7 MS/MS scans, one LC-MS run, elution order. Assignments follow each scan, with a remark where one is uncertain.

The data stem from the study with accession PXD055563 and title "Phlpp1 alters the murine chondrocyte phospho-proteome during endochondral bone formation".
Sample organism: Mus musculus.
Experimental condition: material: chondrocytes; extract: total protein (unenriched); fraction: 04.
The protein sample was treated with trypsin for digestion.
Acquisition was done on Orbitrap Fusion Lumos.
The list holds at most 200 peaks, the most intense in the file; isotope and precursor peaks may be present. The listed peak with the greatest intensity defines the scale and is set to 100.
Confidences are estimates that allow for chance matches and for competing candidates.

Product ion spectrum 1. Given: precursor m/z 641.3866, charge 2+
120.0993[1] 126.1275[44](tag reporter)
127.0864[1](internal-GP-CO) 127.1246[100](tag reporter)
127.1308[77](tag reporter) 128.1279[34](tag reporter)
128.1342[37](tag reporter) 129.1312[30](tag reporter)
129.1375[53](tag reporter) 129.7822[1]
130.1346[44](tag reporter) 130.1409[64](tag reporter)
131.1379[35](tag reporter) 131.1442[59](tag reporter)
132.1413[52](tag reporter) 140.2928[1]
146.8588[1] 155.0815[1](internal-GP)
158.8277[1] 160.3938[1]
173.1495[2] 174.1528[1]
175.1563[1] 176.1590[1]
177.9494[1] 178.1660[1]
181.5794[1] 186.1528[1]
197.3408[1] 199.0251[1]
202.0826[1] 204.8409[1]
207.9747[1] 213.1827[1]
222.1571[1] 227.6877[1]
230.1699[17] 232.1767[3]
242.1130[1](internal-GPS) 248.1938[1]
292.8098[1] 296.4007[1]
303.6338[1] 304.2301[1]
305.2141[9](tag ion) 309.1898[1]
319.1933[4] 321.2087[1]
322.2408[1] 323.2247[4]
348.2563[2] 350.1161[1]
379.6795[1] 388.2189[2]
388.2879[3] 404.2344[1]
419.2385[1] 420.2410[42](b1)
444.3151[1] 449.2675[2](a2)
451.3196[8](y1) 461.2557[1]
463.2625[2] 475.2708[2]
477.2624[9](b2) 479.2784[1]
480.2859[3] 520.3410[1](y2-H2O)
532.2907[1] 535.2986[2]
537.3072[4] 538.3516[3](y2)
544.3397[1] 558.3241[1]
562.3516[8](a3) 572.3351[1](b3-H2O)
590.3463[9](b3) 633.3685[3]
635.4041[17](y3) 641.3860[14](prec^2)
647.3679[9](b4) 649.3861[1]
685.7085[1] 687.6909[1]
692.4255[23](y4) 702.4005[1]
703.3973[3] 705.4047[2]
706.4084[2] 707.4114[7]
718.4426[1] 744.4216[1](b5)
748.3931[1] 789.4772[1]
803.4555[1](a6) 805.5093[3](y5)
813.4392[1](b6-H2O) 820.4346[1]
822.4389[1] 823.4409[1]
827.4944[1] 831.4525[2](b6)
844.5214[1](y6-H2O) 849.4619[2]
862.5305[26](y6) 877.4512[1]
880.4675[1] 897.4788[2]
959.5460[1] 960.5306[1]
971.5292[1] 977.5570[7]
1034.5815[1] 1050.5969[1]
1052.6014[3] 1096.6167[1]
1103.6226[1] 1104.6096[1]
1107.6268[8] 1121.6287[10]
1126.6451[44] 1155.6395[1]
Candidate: (tmtpro)-N(deam)GLGPSK(tmtpro)
Chance of being right: 0.99
Alternatives: none
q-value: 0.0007 | From protein: Fibronectin (Fn1, P11276) | Species: Mus musculus | Observed mass: 1280.759 Da

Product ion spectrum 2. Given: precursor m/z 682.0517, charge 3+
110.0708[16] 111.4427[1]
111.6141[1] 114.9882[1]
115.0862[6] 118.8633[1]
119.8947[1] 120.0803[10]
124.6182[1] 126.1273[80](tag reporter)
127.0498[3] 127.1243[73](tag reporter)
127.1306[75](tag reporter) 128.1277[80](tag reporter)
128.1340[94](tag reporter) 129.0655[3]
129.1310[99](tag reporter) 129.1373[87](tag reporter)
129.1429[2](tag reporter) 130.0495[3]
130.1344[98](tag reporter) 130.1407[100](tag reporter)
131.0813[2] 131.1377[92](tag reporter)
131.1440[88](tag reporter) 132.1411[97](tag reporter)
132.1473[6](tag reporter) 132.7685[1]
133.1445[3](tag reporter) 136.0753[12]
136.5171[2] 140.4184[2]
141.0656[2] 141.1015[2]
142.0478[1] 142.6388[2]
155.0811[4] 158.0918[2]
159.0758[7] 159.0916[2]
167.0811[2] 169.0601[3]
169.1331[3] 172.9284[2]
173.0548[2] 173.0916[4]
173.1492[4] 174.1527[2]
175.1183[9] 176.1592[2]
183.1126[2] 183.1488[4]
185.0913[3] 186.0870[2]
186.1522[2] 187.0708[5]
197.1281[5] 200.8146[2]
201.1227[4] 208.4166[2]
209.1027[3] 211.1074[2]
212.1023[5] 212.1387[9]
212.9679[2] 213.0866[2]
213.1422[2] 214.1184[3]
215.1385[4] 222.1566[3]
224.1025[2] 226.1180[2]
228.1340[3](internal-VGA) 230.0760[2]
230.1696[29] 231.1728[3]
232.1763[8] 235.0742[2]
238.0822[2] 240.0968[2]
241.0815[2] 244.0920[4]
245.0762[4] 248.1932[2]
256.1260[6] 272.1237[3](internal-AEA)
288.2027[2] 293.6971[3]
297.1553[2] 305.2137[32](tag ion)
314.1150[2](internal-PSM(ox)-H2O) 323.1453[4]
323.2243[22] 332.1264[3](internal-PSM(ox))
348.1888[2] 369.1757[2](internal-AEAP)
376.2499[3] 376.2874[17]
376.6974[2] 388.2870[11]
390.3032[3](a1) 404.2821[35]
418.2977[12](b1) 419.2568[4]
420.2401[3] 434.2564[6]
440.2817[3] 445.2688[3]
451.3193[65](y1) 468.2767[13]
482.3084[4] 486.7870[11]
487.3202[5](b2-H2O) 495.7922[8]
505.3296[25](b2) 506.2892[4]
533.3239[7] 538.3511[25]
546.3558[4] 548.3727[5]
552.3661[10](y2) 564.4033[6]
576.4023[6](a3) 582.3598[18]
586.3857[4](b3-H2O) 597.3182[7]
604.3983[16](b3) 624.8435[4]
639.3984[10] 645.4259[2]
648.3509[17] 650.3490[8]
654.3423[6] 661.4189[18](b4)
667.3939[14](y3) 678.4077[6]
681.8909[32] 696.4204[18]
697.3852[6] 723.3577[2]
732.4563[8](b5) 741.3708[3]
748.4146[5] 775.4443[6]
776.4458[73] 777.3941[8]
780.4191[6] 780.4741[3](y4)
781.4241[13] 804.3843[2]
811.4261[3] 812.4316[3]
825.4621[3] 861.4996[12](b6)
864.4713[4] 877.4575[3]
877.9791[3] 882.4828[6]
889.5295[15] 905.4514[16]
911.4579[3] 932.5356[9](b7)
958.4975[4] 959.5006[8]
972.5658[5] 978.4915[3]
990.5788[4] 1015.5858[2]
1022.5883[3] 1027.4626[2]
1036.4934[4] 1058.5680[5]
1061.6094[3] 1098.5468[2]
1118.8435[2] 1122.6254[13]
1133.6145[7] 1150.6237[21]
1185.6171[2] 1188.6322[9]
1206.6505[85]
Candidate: (tmtpro)-ISVGAEAPSM(ox)IDTK(tmtpro) with an M+1 precursor
Chance of being right: 0.90
Alternatives: (tmtpro)-ISVGAEAP(ox)SMIDTK(tmtpro) with an M+1 precursor, 0.10
The site of the modification is ambiguous.
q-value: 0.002 | From protein: 5-oxoprolinase (Oplah, Q8K010) | Species: Mus musculus | Observed mass: 2043.133 Da (M+1 peak)

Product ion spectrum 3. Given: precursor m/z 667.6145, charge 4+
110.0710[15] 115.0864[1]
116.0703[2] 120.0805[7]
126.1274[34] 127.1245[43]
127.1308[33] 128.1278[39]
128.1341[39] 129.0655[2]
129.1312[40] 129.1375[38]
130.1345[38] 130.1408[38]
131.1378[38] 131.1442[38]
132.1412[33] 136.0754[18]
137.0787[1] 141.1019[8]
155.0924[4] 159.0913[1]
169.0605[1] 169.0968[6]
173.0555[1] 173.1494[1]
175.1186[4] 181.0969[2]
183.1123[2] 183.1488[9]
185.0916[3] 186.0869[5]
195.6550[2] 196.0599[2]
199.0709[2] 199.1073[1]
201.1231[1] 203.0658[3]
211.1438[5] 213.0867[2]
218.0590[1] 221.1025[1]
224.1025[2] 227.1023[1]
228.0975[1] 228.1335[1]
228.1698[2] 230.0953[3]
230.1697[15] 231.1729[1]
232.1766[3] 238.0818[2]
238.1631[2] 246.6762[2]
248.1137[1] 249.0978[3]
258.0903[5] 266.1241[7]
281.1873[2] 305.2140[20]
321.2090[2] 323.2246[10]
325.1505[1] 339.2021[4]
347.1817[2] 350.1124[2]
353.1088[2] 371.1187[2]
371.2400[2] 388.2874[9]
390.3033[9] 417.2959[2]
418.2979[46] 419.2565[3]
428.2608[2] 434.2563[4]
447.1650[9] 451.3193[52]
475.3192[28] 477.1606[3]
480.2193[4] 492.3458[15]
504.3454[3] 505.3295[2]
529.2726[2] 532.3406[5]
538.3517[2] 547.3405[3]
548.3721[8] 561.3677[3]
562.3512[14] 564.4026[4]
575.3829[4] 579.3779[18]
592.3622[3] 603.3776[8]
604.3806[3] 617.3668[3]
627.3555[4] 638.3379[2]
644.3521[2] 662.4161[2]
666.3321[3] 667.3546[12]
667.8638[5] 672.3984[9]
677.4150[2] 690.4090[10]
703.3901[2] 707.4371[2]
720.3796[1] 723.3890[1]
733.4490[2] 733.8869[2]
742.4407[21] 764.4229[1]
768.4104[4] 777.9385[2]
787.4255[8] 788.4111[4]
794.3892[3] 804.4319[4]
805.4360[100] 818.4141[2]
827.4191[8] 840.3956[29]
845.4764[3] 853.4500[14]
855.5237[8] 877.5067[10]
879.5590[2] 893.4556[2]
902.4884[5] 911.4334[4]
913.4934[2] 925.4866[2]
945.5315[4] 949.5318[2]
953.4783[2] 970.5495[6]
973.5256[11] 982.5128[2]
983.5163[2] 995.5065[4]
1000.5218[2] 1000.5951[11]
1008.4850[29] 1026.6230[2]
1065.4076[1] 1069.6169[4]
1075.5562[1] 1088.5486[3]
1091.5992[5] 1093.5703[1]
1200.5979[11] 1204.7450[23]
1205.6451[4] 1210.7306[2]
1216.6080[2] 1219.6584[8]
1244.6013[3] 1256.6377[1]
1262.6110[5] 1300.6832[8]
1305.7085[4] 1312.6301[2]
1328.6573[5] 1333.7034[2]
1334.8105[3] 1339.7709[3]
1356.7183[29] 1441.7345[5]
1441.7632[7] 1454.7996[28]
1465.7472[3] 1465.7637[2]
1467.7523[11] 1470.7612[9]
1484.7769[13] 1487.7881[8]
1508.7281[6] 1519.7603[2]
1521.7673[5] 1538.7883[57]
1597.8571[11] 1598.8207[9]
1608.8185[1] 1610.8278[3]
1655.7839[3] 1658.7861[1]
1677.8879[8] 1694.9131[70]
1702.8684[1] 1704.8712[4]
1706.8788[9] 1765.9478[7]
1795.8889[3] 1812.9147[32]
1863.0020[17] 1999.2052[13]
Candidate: unknown
Observed mass: 2666.429 Da

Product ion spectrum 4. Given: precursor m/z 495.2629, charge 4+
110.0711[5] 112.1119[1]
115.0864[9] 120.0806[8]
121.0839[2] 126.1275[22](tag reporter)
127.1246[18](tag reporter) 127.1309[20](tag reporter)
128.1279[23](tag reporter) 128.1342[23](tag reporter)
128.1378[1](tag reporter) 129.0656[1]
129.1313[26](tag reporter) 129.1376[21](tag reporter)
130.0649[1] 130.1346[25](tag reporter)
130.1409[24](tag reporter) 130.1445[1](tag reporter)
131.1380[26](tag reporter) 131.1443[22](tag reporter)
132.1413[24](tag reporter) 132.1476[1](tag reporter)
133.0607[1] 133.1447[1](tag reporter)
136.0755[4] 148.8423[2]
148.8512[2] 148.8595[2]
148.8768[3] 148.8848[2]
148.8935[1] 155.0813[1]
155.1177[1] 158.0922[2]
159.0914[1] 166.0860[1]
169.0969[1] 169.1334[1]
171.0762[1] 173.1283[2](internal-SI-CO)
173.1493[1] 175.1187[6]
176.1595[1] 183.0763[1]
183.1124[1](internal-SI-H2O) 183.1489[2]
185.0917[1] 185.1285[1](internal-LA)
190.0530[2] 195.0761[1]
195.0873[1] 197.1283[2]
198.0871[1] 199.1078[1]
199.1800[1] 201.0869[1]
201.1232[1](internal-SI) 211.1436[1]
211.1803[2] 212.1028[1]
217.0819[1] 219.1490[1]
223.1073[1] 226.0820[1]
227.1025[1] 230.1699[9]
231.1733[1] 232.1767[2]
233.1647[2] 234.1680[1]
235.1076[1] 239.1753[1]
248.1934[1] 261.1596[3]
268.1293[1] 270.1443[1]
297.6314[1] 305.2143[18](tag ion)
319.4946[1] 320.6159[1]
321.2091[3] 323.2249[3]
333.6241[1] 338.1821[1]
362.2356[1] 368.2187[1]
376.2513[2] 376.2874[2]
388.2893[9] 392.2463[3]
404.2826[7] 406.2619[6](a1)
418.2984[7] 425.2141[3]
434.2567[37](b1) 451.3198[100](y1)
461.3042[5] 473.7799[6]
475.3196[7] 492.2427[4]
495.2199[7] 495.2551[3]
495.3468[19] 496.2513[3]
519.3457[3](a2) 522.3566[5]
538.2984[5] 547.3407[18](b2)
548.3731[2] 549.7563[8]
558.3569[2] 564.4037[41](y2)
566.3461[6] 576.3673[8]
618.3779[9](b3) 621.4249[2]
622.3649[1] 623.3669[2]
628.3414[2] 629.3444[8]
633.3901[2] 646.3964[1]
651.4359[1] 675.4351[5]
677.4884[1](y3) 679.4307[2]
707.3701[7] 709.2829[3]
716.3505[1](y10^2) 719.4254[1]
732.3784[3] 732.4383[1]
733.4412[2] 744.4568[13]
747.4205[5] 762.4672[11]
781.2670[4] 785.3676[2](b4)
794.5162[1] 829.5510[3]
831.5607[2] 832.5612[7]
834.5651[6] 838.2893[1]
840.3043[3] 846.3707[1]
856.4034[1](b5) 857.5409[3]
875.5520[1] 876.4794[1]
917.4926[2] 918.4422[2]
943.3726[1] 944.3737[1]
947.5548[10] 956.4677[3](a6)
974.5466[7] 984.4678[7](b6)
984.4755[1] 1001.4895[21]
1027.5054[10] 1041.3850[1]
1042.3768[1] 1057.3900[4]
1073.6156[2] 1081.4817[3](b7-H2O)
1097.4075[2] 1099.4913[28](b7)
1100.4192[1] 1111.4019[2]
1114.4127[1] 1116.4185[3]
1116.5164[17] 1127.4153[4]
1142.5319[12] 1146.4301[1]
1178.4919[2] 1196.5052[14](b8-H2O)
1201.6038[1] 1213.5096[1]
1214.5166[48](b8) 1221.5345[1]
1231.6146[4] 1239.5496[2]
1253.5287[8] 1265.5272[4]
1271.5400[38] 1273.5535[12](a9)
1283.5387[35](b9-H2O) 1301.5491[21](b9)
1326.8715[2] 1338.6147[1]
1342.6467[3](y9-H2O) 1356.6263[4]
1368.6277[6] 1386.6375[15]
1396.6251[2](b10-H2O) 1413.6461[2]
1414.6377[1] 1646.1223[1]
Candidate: (tmtpro)-ELAEAQDDSILK(tmtpro) with a calcium ion in place of two protons (+37.947 Da); the site is not settled
Chance of being right: 0.90
Alternatives: none
From protein: ATP synthase F(0) complex subunit e, mitochondrial (Atp5me, Q06185) | Species: Mus musculus | Observed mass: 1977.022 Da

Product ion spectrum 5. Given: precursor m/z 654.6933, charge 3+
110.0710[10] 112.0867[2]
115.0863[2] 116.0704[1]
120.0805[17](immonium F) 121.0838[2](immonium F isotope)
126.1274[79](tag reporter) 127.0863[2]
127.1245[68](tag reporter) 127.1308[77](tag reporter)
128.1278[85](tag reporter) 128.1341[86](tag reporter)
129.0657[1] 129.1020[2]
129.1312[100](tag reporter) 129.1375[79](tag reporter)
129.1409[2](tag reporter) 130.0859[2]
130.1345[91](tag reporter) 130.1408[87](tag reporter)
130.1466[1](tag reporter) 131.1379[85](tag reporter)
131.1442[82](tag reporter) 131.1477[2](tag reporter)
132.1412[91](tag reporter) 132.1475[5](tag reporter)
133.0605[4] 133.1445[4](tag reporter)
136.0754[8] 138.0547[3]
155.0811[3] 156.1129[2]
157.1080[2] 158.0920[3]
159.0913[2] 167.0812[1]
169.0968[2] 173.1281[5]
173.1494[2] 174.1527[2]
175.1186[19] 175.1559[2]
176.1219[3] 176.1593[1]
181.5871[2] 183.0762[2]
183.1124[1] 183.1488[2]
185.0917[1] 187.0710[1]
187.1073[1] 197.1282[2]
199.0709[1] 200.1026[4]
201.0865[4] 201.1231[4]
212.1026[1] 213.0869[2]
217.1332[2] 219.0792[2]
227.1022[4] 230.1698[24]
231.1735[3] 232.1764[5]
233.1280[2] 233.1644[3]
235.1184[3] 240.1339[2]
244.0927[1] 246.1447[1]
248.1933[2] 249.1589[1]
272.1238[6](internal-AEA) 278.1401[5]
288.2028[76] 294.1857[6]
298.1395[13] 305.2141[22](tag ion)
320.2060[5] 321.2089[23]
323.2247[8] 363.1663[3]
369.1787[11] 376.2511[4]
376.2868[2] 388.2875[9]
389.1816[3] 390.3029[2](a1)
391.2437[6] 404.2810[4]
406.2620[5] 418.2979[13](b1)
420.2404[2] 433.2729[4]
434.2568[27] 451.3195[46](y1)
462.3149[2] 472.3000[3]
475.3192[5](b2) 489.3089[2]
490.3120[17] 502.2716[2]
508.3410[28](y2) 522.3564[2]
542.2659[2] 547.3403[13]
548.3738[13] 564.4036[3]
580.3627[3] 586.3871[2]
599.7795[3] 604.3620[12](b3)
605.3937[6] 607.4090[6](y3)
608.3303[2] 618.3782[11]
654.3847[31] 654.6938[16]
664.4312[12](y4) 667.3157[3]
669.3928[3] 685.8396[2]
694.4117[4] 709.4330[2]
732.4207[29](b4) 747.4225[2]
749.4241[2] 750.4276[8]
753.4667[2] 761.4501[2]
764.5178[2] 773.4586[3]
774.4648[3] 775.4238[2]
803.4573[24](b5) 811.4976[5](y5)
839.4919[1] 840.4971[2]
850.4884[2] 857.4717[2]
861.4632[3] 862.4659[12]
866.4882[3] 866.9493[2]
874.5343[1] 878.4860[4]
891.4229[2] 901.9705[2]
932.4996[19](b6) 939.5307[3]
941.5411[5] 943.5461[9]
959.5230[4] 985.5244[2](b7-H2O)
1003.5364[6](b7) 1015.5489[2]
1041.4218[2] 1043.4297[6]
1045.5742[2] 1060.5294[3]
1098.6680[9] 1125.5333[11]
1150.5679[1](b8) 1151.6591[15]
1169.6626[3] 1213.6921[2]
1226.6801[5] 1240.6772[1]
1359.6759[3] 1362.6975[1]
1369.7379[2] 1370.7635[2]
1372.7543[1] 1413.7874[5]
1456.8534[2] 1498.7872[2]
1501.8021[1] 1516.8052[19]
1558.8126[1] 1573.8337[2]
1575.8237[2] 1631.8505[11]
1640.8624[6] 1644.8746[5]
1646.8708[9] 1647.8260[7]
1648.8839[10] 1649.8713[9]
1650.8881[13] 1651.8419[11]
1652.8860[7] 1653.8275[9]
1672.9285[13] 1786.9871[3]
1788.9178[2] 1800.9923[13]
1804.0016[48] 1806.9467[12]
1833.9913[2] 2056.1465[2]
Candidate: (tmtpro)-IGEQAEAM(ox)FGVGK(tmtpro) with an M+1 precursor
Chance of being right: 0.99
Alternatives: none
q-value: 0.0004 | From protein: Inositol 1,4,5-trisphosphate-gated calcium channel ITPR3 (Itpr3, P70227) | Species: Mus musculus | Observed mass: 1961.058 Da (M+1 peak)

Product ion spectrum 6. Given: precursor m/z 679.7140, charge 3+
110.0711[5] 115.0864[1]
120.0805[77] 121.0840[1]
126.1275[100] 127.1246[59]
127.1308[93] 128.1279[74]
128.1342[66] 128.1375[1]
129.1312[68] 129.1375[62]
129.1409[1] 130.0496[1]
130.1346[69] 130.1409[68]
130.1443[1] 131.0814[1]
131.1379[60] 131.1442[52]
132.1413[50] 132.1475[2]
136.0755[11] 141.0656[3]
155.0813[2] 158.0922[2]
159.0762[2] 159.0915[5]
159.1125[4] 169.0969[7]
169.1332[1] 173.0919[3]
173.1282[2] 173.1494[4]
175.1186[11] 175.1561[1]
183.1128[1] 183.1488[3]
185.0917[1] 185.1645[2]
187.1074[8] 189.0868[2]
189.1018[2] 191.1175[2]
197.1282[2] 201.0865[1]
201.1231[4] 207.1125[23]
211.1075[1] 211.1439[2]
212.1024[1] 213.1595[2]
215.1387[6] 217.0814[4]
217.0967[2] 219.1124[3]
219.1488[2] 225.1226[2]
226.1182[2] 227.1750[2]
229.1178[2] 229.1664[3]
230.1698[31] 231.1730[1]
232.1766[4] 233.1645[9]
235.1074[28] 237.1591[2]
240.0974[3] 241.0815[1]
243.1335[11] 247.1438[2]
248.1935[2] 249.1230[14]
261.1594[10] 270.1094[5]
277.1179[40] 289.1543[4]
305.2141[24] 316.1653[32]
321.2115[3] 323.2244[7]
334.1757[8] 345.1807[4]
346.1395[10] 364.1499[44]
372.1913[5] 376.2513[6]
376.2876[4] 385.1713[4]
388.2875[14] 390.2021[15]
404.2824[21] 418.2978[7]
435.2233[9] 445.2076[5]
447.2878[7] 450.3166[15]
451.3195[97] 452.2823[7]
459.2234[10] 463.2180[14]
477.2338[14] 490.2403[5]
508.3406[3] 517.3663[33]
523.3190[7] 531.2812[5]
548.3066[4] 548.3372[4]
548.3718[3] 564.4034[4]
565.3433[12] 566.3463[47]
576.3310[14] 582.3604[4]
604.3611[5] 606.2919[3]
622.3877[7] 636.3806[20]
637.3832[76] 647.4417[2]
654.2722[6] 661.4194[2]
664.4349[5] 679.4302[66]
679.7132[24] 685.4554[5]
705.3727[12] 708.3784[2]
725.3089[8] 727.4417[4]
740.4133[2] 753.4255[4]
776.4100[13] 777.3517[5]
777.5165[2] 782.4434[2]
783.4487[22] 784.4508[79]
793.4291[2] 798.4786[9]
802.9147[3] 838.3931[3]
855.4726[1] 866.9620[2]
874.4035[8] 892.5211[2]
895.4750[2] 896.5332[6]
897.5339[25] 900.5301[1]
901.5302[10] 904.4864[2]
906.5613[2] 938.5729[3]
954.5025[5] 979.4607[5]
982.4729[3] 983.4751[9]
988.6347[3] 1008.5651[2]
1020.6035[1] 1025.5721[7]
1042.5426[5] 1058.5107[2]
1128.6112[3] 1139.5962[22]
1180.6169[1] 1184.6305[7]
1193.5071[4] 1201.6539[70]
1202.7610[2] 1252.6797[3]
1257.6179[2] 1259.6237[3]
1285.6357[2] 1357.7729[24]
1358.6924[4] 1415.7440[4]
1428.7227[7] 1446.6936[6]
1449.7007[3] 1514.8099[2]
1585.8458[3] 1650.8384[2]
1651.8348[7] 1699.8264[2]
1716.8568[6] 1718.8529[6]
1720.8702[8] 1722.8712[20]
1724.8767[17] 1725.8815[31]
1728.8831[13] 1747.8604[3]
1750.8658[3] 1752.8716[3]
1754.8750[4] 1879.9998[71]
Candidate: no reliable match
Observed mass: 2036.120 Da

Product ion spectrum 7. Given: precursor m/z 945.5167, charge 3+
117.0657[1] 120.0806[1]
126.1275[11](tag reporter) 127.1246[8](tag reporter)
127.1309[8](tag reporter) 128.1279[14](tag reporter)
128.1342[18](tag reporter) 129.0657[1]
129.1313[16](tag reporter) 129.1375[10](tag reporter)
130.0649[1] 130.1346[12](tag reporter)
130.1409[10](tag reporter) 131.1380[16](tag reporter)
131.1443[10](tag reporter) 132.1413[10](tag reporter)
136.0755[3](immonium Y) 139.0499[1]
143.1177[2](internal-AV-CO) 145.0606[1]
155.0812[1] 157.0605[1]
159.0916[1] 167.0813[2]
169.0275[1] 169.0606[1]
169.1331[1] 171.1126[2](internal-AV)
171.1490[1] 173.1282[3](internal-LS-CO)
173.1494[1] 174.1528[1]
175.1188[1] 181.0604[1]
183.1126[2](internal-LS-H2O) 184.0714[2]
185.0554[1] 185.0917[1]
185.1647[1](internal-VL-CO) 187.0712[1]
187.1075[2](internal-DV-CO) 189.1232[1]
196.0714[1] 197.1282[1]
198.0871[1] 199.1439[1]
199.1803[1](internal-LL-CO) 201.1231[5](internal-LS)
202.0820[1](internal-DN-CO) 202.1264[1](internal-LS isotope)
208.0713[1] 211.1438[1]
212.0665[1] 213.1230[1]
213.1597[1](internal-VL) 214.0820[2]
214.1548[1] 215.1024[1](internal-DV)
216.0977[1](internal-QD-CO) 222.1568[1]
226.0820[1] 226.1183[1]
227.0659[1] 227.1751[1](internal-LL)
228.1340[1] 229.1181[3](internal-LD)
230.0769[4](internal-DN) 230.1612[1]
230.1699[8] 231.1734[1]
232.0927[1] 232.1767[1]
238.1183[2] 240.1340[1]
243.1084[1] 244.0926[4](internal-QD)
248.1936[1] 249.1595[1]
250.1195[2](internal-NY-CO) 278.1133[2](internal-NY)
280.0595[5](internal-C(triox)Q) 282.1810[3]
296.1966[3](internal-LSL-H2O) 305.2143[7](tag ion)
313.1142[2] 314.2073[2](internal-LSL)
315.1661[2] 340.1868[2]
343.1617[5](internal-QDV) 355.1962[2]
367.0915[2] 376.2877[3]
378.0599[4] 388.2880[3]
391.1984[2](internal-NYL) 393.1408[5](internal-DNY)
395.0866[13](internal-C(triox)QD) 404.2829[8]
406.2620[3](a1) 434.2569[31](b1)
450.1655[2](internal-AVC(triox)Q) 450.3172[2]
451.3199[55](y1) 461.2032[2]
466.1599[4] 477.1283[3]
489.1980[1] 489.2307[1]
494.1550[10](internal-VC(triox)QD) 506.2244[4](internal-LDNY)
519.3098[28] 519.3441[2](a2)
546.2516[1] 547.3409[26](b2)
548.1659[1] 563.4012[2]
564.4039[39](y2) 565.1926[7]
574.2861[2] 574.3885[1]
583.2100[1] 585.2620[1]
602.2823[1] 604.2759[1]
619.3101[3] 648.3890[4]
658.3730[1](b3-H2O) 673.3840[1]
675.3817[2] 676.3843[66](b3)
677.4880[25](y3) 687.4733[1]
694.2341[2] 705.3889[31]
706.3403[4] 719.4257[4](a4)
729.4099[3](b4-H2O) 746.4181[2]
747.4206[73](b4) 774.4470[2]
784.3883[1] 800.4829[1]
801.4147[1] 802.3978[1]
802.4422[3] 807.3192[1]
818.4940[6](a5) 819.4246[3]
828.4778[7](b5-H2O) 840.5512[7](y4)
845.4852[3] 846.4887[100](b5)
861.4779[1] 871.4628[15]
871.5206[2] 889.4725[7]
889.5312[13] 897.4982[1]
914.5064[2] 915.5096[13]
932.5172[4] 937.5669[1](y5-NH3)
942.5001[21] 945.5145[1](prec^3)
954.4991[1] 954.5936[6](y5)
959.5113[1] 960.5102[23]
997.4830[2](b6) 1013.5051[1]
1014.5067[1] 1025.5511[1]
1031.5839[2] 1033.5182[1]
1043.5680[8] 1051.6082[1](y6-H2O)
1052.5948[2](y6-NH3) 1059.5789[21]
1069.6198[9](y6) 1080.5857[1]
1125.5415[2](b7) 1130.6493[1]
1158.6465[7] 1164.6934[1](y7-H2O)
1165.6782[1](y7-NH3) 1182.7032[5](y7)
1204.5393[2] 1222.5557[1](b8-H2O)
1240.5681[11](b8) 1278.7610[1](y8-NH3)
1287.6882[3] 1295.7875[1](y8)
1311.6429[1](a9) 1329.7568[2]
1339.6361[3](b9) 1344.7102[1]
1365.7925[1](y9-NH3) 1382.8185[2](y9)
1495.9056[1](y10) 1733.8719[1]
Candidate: (tmtpro)-ELEAVC(triox)QDVLSLLDNYLIK(tmtpro)
Chance of being right: 0.90
Alternatives: none
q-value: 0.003 | From protein: 14-3-3 protein gamma (Ywhag, P61982) | Species: Mus musculus | Observed mass: 2833.528 Da